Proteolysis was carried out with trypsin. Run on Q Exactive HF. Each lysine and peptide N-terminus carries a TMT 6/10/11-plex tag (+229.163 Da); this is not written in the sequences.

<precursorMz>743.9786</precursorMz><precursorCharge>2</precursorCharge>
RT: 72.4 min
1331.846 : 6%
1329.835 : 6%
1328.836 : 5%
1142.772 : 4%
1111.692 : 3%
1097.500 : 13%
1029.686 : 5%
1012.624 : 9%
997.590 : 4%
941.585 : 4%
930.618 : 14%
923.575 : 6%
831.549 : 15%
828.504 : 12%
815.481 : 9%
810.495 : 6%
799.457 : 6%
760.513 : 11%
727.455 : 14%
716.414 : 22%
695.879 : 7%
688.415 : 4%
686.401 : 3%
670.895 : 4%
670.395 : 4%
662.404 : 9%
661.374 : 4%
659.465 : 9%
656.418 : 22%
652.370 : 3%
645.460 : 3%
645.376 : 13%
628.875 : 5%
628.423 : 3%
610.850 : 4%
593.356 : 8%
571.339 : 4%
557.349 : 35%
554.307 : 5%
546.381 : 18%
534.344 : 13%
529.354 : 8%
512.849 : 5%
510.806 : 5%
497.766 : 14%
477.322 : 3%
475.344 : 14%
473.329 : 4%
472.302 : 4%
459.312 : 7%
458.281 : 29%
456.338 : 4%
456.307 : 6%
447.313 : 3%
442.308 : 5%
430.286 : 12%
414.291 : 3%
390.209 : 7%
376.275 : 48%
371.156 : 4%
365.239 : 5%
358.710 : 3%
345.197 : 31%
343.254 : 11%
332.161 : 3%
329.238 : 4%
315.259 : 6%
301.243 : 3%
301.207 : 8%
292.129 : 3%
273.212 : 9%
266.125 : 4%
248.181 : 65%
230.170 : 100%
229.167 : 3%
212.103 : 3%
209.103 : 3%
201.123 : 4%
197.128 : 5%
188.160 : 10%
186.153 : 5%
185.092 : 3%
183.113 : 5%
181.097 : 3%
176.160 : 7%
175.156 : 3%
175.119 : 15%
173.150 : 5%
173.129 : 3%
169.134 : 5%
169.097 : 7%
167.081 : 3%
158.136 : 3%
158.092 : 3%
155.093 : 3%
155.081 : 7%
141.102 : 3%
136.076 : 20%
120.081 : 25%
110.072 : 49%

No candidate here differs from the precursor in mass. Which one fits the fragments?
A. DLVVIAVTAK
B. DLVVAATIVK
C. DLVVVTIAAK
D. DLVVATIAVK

It's D: DLVVATIAVK.

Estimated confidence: confident
Labelled peaks: 376.275 is y1, 475.344 is y2, 546.381 is y3, 659.465 is y4, 760.513 is y5, 831.549 is y6, 930.618 is y7, 1029.686 is y8, 1142.772 is y9, 345.197 is b1, 458.281 is b2, 557.349 is b3, 656.418 is b4, 727.455 is b5, 828.504 is b6, 941.585 is b7, 1012.624 is b8, 1111.692 is b9, 810.495 is b6-H2O, 923.575 is b7-H2O, 430.286 is a2, 529.354 is a3, 628.423 is a4, 230.170 is tag ion